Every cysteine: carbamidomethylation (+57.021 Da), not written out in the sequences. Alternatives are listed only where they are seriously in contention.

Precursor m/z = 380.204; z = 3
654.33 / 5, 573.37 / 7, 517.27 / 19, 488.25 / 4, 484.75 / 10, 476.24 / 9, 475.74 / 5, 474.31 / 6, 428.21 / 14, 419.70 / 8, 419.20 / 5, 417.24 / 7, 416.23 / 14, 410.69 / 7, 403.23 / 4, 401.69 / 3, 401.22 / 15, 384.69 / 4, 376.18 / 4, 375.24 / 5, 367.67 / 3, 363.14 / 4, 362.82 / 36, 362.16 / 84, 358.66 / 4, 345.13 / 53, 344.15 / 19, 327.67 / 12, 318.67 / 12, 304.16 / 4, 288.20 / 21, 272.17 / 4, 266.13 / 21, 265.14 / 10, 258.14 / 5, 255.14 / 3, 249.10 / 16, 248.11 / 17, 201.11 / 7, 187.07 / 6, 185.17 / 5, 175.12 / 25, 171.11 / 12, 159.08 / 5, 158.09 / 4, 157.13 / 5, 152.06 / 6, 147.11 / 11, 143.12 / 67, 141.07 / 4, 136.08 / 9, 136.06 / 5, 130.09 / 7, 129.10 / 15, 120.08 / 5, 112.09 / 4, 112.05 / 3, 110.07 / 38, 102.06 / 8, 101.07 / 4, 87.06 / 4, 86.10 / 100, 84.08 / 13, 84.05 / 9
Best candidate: GLLSNHTGSPR
Confidence: high
Chemical formula: C47H79N17O16
Monoisotopic mass: 1137.5891 Da
Bond coverage: 8 of 10
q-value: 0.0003
From protein: Chromatin assembly factor 1 subunit A (CHAF1A, Q13111)
Location: 764-774
Marked peaks: Imm-L/I 86.10, Imm-N 87.06, Imm-H 110.07, Imm-R-NH3 112.09, int TG-H2O 141.07, a(2)+ 143.12, y(1)-NH3+ 158.09, int TG 159.08, b(2)+ 171.11, y(1)+ 175.12, y(2)-NH3+ 255.14, y(2)+ 272.17, y(6)-H2O++ 318.67, y(6)++ 327.67, y(7)++ 384.69, y(4)+ 416.23, y(8)-NH3++ 419.70, y(8)++ 428.21, y(9)-H2O++ 475.74, y(9)-NH3++ 476.24, y(9)++ 484.75, y(5)+ 517.27, y(6)+ 654.33

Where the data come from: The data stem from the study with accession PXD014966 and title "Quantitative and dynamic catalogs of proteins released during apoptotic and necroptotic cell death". Source organism: Homo sapiens. The digesting enzyme was trypsin. For these spectra the fragmentation method was HCD.